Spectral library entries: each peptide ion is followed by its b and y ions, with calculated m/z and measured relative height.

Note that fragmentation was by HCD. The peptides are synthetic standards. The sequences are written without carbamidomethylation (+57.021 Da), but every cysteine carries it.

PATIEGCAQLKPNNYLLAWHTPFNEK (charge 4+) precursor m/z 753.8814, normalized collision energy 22
1) 147.113[9] "y1"
2) 169.097[85] "b2"
3) 270.145[40] "b3"
4) 276.155[5] "y2"
5) 383.229[22] "b4"
6) 436.717[11] "y7 2+"
7) 512.271[30] "b5"
8) 529.756[11] "y8 2+"
9) 565.275[8] "y9 2+"
10) 585.303[3] "b11 2+"
11) 615.309[7] "y15 3+"
12) 621.817[6] "y10 2+"
13) 634.320[23] "y5"
14) 678.359[6] "y11 2+"
15) 695.702[6] "y17 3+"
16) 735.367[31] "y6"
17) 738.388[6] "y18 3+"
18) 747.872[9] "b14 2+"
19) 760.053[17] "b20 3+"
20) 762.067[7] "y19 3+"
21) 793.735[19] "b21 3+"
22) 815.411[5] "y20 3+"
23) 829.404[9] "b15 2+"
24) 834.418[59] "y21 3+"
25) 872.426[20] "y7"
26) 877.432[74] "y22 3+"
27) 885.946[7] "b16 2+"
28) 915.127[34] "y23 3+"
29) 922.460[28] "y15 2+"
30) 942.488[6] "b17 2+"
31) 948.809[100] "y24 3+"
32) 972.488[34] "y25 3+"
33) 978.006[8] "b18 2+"
34) 986.507[5] "y16 2+"
35) 1041.503[9] "b10"
36) 1129.542[8] "y9"

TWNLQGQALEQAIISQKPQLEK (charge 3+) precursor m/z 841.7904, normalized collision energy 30
1) 147.113[19] "y1"
2) 276.155[12] "y2"
3) 288.134[7] "b2"
4) 389.239[10] "y3"
5) 402.177[5] "b3"
6) 479.272[15] "y8 2+"
7) 515.261[5] "b4"
8) 535.814[13] "y9 2+"
9) 592.356[13] "y10 2+"
10) 614.351[100] "y5"
11) 627.874[14] "y11 2+"
12) 643.320[13] "b5"
13) 691.904[14] "y12 2+"
14) 742.446[30] "y6"
15) 756.425[16] "y13 2+"
16) 812.967[18] "y14 2+"
17) 848.486[9] "y15 2+"
18) 870.504[20] "y7"
19) 941.026[48] "y17 2+"
20) 957.536[86] "y8"
21) 1070.620[68] "y9"
22) 1183.704[27] "y10"
23) 1254.742[28] "y11"
24) 1382.800[11] "y12"
25) 1511.843[8] "y13"

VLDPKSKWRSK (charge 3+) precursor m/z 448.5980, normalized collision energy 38
1) 147.113[1] "y1"
2) 213.160[6] "b2"
3) 234.145[2] "y2"
4) 328.187[1] "b3"
5) 352.714[1] "y5 2+"
6) 390.246[7] "y3"
7) 396.230[7] "y6 2+"
8) 460.277[17] "y7 2+"
9) 508.804[71] "y8 2+"
10) 566.317[3] "y9 2+"
11) 576.325[23] "y4"
12) 622.859[3] "y10 2+"
13) 704.420[22] "y5"
14) 791.452[100] "y6"
15) 919.547[23] "y7"
16) 1016.600[10] "y8"

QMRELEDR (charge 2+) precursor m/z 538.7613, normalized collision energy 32
1) 175.119[100] "y1"
2) 290.146[42] "y2"
3) 419.188[4] "y3"
4) 532.273[17] "y4"
5) 545.250[9] "b4"
6) 661.315[13] "y5"
7) 787.377[29] "b6"
8) 902.404[58] "b7"

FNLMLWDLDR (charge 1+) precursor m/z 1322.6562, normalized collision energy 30
1) 175.119[100] "y1"
2) 262.119[18] "b2"
3) 290.146[8] "y2"
4) 375.203[37] "b3"
5) 403.230[92] "y3"
6) 506.243[21] "b4"
7) 518.257[13] "y4"
8) 619.327[13] "b5"
9) 704.336[7] "y5"
10) 805.407[7] "b6"
11) 920.433[6] "b7"
12) 1061.545[6] "y8"

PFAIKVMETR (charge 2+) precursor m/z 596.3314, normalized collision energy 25
1) 175.119[9] "y1"
2) 245.128[12] "b2"
3) 276.167[26] "y2"
4) 316.166[20] "b3"
5) 382.210[10] "y6 2+"
6) 405.209[4] "y3"
7) 429.250[13] "b4"
8) 474.271[17] "y8 2+"
9) 536.250[8] "y4"
10) 547.805[16] "y9 2+"
11) 557.345[5] "b5"
12) 635.318[21] "y5"
13) 656.413[8] "b6"
14) 763.413[100] "y6"
15) 876.497[12] "y7"
16) 916.496[15] "b8"
17) 947.534[19] "y8"

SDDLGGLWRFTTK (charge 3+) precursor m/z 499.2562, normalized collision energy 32
1) 147.113[19] "y1"
2) 203.066[49] "b2"
3) 248.160[15] "y2"
4) 318.093[41] "b3"
5) 349.208[7] "y3"
6) 419.732[6] "y6 2+"
7) 476.274[7] "y7 2+"
8) 496.277[5] "y4"
9) 504.785[14] "y8 2+"
10) 533.296[100] "y9 2+"
11) 589.838[50] "y10 2+"
12) 647.351[63] "y11 2+"
13) 652.378[8] "y5"
14) 704.865[20] "y12 2+"
15) 838.457[23] "y6"
16) 951.541[5] "y7"
17) 1008.562[8] "y8"
18) 1065.584[28] "y9"

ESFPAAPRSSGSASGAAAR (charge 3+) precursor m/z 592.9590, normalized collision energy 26
1) 175.119[1] "y1"
2) 217.082[3] "b2"
3) 246.156[1] "y2"
4) 266.646[1] "y6 2+"
5) 302.164[1] "y7 2+"
6) 317.193[1] "y3"
7) 364.150[1] "b3"
8) 388.230[1] "y4"
9) 445.252[3] "y5"
10) 461.203[1] "b4"
11) 532.240[1] "b5"
12) 532.284[4] "y6"
13) 539.273[1] "y12 2+"
14) 587.800[26] "y13 2+"
15) 603.277[1] "b6"
16) 603.321[1] "y7"
17) 623.318[16] "y14 2+"
18) 658.837[19] "y15 2+"
19) 690.353[1] "y8"
20) 707.363[100] "y16 2+"
21) 747.374[1] "y9"
22) 780.898[6] "y17 2+"
23) 824.414[2] "y18 2+"
24) 834.406[1] "y10"
25) 921.438[1] "y11"